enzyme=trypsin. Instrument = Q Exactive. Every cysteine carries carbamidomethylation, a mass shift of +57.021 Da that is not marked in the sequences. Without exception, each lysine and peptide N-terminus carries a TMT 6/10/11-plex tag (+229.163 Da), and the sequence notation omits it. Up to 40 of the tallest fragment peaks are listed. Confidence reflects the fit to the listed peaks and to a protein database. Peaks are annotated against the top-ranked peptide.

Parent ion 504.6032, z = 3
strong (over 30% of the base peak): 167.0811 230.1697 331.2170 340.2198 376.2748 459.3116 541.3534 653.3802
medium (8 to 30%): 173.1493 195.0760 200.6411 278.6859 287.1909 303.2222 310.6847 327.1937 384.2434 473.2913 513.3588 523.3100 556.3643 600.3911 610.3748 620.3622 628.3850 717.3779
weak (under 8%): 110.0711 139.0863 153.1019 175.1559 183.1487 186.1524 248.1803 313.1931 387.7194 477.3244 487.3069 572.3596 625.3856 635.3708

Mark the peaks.
  331.22 b1
  230.17 intact tag
  459.31 y2-CH4SO
  376.27 y1
  541.35 b3
  556.36 y3-CH4SO
  523.31 y2
  513.36 a3
  628.39 b4
  303.22 a1
  310.68 y3^2+
  610.37 b4-H2O
  278.69 y3-CH4SO^2+
  600.39 a4
  620.36 y3

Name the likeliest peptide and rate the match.
TPLSPS(ph)PM(ox)K
Assignment confidence: high

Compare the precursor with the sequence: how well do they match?
A theoretical m/z of 504.6030 puts the error at +0.4 ppm.

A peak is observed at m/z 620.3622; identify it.
Ion: y3. m/z: 620.3622. Corresponds to the last 3 residues (PMK), charge 1+.

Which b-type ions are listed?
b1, b3 and b4.

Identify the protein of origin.
Cytospin-A (SPECC1L, Q69YQ0), residues 865 to 873.